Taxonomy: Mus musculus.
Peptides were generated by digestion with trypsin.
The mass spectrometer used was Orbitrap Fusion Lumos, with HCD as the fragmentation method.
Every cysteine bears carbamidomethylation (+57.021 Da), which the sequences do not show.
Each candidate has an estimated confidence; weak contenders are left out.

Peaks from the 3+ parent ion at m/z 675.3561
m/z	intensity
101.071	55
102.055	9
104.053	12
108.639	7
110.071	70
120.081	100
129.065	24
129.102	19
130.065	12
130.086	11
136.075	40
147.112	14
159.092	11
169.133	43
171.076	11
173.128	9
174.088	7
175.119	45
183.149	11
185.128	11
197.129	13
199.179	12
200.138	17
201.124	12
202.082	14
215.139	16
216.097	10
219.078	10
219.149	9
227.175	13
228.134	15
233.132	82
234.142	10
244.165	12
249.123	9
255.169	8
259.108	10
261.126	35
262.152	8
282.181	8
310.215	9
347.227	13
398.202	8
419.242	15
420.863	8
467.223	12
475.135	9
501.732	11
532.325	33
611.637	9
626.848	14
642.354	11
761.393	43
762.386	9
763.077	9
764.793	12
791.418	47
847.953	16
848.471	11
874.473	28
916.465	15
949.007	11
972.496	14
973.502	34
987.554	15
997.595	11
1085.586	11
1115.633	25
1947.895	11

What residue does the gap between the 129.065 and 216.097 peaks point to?
The two peaks differ by 87.032; this matches serine (S), residue mass 87.032.

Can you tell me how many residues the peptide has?
18 residues.

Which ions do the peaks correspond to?
101.071: a2
102.055: immonium E
104.053: immonium M
110.071: immonium H
129.065: b2
175.119: y1
216.097: b3
419.242: y3
467.223: int. SELH
532.325: y4
626.848: y10++
761.393: y6
791.418: y13++
847.953: y14++
874.473: y7
916.465: b17-H2O++
987.554: y8
1115.633: y9

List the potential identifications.
GASNLSELHQLLNDIMIR [secure]

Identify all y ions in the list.
y1, y3, y4, y6, y7, y8, y9, y10, y13 and y14.

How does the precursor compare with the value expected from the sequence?
Using the theoretical m/z of 675.3580, one obtains an error of -2.8 ppm.

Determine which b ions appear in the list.
b2 and b3.

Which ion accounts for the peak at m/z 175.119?
m/z 175.119 is y1: the last residue (R), charge 1+.